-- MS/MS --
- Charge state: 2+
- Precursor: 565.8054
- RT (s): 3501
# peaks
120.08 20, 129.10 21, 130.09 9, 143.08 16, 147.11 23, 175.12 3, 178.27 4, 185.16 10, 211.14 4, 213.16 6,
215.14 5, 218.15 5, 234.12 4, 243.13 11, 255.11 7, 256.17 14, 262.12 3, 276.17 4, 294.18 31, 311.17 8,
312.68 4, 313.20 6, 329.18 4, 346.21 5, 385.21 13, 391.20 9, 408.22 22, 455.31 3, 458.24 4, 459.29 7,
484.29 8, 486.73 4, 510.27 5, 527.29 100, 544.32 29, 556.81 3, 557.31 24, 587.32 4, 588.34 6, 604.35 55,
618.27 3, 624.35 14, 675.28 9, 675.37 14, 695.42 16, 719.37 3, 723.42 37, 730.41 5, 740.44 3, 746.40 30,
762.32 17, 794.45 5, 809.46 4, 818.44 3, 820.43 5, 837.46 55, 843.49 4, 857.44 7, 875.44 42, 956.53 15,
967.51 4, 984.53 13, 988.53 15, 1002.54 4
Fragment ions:
147.11  y1
218.15  y2
459.29  y4
588.34  y5
675.37  y6
746.40  y7
875.44  y8
988.53  y9
143.08  b1
256.17  b2
385.21  b3
129.10  y1-H2O
130.09  y1-NH3
329.18  y3-NH3
857.44  y8-H2O
556.81  prec-H2O(2+)
Peptide call: (+43.01)-VIEASEIQAK
Match confidence: 0.85
Molecular formula: C48H83N13O18
Precursor mass error: -1.5 ppm
Share of listed intensity explained: 27%
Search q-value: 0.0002
Neutral mass: 1129.596 Da
Residues whose order the peaks leave open: I7-Q8

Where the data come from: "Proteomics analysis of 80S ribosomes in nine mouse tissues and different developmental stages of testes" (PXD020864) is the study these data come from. The sample was obtained from Mus musculus. Experimental condition: material: liver; time: adult; extract: 80S ribosome (monosome) proteins. Cleavage enzyme: trypsin. Instrument: Orbitrap Fusion Lumos (fragmentation by HCD).